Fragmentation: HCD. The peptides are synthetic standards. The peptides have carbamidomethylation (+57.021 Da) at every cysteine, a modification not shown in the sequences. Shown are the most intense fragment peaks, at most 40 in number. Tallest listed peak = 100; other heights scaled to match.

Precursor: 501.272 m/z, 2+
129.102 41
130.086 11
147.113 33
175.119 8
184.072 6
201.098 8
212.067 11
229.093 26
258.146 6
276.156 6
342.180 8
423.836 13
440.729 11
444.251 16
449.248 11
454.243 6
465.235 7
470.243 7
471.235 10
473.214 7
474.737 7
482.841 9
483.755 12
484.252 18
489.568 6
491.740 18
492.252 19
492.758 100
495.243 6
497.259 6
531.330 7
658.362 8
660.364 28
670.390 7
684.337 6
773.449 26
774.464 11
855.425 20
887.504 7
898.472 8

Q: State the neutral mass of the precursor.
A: 1000.529 Da, obtained as 2 × (m/z − 1.00728).

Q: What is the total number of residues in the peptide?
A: It contains 8 residues.

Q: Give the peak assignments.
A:
ion	m/z
y1	147.113
y2	276.156
y4	531.330
y5	660.364
y6	773.449
y7	887.504
y7^2	444.251
b2	229.093
b3	342.180
b7	855.425
y1-H2O	129.102
y1-NH3	130.086
y2-H2O	258.146
b2-NH3	212.067
a2	201.098
precursor-NH3^2	492.758

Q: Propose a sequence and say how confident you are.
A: NNIERVEK
Probability correct: 99%

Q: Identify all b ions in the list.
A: b2, b3 and b7.

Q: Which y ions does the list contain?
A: y1, y2, y4, y5, y6 and y7.

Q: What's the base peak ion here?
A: The ion at m/z 492.758 is precursor-NH3^2, corresponding to the whole peptide after loss of ammonia.